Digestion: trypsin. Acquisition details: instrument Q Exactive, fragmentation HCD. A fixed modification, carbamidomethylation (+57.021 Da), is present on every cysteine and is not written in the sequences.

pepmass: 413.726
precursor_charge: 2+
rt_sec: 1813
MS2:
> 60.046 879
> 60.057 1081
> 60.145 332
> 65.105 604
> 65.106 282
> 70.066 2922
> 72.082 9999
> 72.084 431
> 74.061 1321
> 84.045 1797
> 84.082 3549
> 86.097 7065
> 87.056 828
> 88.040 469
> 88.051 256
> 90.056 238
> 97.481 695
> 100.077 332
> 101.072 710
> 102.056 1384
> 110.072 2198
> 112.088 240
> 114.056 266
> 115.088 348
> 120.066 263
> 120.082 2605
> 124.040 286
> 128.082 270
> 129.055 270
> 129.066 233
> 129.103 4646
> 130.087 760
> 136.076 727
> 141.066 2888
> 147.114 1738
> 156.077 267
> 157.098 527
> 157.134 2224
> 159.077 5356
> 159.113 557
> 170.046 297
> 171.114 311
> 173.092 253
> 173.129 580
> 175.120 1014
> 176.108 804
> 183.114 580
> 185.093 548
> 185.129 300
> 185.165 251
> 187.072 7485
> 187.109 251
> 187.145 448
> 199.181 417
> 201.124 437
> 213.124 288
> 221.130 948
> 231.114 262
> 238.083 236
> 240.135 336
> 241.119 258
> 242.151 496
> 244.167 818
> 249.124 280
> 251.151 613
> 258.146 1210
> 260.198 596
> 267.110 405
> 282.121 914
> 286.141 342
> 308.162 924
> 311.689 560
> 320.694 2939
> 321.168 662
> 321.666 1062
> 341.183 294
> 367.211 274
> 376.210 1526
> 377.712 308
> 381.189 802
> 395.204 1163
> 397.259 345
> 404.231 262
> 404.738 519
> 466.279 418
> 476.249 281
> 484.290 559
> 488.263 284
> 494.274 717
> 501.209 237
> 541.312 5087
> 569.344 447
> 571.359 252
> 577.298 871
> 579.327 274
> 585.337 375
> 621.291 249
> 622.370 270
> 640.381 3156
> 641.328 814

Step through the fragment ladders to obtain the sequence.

The precursor at m/z 413.726 with charge 2+ has a neutral mass of 825.437 Da.

y ladder as read from the C-terminus, with water plus a proton (19.018) as the base:
y1 147.114: +128.096 = K
y2 260.198: +113.084 = L/I
y3 397.259: +137.061 = H
y4 484.290: +87.031 = S
y5 541.312: +57.022 = G
y6 640.381: +99.069 = V
Last y ion to whole peptide (MH+): 186.06 = a gap that fits W, or A + D, or E + G (order open)

The b ladder begins at 1.007 (a proton) and is read from the N-terminus:
b(n) 187.072: +186.065 = a gap that fits W, or A + D, or E + G (order open)
b(n) 286.141: +99.069 = V

These singly charged ions give only part of the sequence: {186.065}VGSHLK. Each L may be isoleucine.

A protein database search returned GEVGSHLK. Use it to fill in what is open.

Gap 186.065 -> GE (186.064)
Its calculated mass is 825.434 Da, and the precursor gives 825.437.

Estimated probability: 99%
Peak annotations: {"imm V": 72.082, "b2+": 187.072, "imm L/I": 86.097, "a2+": 159.077, "y5+": 541.312, "y1-H2O+": 129.103, "imm K-NH3": 84.082, "y6+": 640.381, "y6++": 320.694, "imm H": 110.072, "imm E-H2O": 84.045, "y1+": 147.114, "y7-H2O++": 376.210, "imm E": 102.056, "a3+": 258.146, "internal GSHL": 395.204, "internal GSH": 282.121, "imm S": 60.046, "internal VGSH": 381.189, "y1-NH3+": 130.087, "internal HL": 251.151, "y2+": 260.198, "y6-H2O++": 311.689, "y4+": 484.290, "internal VG": 157.098, "y4-H2O+": 466.279, "y3+": 397.259, "b3+": 286.141, "y6-H2O+": 622.370}